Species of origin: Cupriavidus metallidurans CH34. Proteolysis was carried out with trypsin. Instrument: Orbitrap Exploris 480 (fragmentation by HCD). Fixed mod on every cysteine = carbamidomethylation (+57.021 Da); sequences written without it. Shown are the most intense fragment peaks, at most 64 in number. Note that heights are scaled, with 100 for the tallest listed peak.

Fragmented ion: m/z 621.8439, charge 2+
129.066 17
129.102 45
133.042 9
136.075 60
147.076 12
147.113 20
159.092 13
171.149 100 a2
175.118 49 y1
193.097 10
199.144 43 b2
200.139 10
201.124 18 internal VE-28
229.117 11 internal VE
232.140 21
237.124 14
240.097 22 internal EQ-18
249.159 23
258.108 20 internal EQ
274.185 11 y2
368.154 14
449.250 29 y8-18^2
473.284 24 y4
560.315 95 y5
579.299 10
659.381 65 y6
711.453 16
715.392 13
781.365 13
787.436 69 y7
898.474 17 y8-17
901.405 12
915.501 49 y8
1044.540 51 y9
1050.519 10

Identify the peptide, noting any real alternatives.
VVEQQVSAQVR
Confidence in the match: 99%

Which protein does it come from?
Copper chaperone PCu(A)C (Rmet_0137, Q1LS53), residues 136 to 146.

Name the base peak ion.
The signal at m/z 171.149 is annotated a2: the first 2 residues (VV), charge 1+, minus CO.